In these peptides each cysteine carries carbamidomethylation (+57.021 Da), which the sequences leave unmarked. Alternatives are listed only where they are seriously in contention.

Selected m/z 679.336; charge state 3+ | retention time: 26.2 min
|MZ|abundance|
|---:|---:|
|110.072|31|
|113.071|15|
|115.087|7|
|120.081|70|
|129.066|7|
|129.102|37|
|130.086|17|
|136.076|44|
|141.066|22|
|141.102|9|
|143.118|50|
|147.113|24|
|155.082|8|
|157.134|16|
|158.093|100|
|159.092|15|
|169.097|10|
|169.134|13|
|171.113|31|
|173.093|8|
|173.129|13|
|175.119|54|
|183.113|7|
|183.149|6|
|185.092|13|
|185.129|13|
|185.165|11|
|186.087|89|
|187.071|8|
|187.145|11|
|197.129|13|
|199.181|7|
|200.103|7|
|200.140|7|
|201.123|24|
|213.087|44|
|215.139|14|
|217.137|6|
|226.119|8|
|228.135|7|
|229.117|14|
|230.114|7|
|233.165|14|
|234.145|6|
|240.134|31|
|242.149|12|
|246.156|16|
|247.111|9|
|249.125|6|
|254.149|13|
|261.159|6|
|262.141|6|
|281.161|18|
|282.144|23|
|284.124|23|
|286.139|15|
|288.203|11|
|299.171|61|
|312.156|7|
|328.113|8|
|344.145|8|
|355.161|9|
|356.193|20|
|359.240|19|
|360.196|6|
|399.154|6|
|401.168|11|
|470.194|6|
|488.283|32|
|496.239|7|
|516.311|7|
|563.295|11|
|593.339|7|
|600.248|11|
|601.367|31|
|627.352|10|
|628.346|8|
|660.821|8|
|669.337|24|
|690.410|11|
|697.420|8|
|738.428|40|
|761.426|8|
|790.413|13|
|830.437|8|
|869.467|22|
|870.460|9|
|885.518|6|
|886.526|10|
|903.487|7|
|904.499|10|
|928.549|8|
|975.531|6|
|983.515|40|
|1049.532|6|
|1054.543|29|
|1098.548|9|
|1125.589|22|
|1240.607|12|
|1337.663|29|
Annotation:
ion	m/z
y1	175.119
y2	246.156
y3	359.240
y4	488.283
y5	601.367
y6	738.428
y7	869.467
y8	983.515
y9	1054.543
y10	1125.589
y10²⁺	563.295
y11	1240.607
y12	1337.663
y12²⁺	669.337
b2	186.087
b3	299.171
b4	356.193
y12-NH3²⁺	660.821
b3-H2O	281.161
b3-NH3	282.144
a2	158.093
int. LG-CO	143.118
int. AL-CO	157.134
int. LG	171.113
int. DP-CO	185.092
int. AL	185.129
int. DA	187.071
int. ID-CO	201.123
int. DP	213.087
int. ID	229.117
int. ALG	242.149
int. PDA	284.124
int. GID	286.139
int. DDP	328.113
int. IDD	344.145
int. PDAA	355.161
int. DPDA	399.154
int. GIDD	401.168
int. PDAANM	600.248
immonium H	110.072
Matches: {"NALGIDDPDAANMHIELAR": "firm, 99%"}
Chemical formula: C85H138N26O30S
Explained intensity: 60%
Cleavages seen: 15 of 18
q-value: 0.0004
Order taken from the database: N1-A2, I5-D7

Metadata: Enzyme: trypsin. Data were collected on Q Exactive.